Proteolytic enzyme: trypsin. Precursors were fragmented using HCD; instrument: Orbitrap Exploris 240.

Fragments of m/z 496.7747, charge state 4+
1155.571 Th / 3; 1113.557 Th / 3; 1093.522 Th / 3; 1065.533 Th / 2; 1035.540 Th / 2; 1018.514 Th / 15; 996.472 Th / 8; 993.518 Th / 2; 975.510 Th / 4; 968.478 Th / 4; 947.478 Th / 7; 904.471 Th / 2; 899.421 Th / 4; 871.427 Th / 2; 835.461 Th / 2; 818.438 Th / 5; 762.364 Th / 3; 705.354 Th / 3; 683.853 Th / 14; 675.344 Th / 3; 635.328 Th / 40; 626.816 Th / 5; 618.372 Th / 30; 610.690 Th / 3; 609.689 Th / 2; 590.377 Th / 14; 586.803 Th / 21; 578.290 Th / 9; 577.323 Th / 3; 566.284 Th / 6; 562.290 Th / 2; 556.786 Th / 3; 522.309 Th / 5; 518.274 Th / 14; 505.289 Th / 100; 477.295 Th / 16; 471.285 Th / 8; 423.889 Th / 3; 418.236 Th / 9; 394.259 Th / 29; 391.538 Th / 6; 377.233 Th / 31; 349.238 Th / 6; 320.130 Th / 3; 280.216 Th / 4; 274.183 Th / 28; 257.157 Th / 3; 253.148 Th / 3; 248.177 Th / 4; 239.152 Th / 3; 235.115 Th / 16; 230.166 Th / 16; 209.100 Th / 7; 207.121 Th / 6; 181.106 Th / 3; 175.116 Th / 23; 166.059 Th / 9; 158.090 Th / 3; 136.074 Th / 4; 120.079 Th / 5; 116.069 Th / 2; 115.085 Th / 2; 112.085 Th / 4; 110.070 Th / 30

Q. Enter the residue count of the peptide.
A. 14 residues.

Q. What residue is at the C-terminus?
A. R, arginine.

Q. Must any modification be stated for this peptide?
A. Yes. Reportable: a TMT 6/10/11-plex tag on the N-terminus.

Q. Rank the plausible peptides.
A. (tmt)-FQIPPHAELRYEVR, probability 0.99

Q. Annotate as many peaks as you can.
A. 175.116 [y1], 274.183 [y2], 566.284 [y4], 835.461 [y6], 418.236 [y6++], 1035.540 [y8], 518.274 [y8++], 586.803 [y9++], 391.538 [y9+++], 635.328 [y10++], 423.889 [y10+++], 683.853 [y11++], 377.233 [b1], 505.289 [b2], 618.372 [b3], 158.090 [y1-NH3], 257.157 [y2-NH3], 705.354 [y5-NH3], 818.438 [y6-NH3], 947.478 [y7-NH3], 1018.514 [y8-NH3], 1155.571 [y9-NH3], 578.290 [y9-NH3++], 626.816 [y10-NH3++], 675.344 [y11-NH3++], 349.238 [a1], 477.295 [a2], 590.377 [a3], 181.106 [internal-HA-CO], 207.121 [internal-PH-CO], 209.100 [internal-HA], 235.115 [internal-PH], 562.290 [internal-ELRY], 110.070 [imm(H)], 112.085 [imm(R-NH3)], 120.079 [imm(F)], 136.074 [imm(Y)], 230.166 [intact tag]

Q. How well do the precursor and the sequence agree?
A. The mass error is -9.9 ppm, as the calculated m/z is 496.7796.

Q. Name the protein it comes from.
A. Peptidyl-prolyl cis-trans isomerase FKBP4 (Fkbp4, P30416), residues 235 to 248.

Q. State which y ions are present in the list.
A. y1, y2, y4, y6, y8, y9, y10 and y11.

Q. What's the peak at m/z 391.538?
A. The peak at m/z 391.538 is y9+++: the last 9 residues (HAELRYEVR), charge 3+.